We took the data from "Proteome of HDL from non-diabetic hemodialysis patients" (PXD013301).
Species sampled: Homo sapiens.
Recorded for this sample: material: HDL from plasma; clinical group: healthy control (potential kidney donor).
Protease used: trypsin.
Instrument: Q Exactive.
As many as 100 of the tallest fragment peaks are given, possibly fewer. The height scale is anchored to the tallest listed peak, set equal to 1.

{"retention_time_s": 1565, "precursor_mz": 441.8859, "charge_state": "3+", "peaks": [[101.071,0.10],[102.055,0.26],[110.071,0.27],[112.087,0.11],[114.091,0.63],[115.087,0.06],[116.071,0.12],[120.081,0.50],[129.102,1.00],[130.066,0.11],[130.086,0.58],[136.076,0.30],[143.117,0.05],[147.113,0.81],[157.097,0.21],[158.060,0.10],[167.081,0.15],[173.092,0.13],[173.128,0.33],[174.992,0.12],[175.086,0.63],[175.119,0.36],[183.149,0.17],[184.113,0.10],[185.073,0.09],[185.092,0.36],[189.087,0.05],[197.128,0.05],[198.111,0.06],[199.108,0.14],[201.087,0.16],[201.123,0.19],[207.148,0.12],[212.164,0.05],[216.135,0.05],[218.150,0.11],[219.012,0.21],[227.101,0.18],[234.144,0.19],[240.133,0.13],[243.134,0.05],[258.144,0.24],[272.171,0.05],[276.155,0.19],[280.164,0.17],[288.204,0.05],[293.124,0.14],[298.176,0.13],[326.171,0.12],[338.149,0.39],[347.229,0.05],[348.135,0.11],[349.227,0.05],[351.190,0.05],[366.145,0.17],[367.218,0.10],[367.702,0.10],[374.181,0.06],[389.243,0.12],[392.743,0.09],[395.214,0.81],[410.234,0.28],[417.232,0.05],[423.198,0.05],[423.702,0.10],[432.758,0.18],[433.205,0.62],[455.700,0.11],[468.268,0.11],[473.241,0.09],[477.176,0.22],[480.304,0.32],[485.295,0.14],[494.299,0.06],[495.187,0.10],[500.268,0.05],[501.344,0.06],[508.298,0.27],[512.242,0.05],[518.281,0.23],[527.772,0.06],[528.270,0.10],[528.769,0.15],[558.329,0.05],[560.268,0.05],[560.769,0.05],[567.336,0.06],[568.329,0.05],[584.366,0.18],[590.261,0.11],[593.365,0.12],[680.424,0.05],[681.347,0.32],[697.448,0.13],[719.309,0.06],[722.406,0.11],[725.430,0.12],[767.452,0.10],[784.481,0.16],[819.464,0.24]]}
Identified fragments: 101.071 (Q immonium) | 102.055 (E immonium) | 129.102 (y1-H2O) | 130.086 (y1-NH3) | 136.076 (Y immonium) | 147.113 (y1) | 389.243 (y3) | 433.205 (y7-H2O^2) | 500.268 (y4-H2O) | 518.281 (y4) | 528.270 (b5) | 681.347 (y5)
Sequences that fit:
  LQAQSDYEEIK (0.80)
  FSNDQTIELEK (0.10)
  LQAQSDYEIEK (0.05)
Precursor neutral mass: 1322.636 Da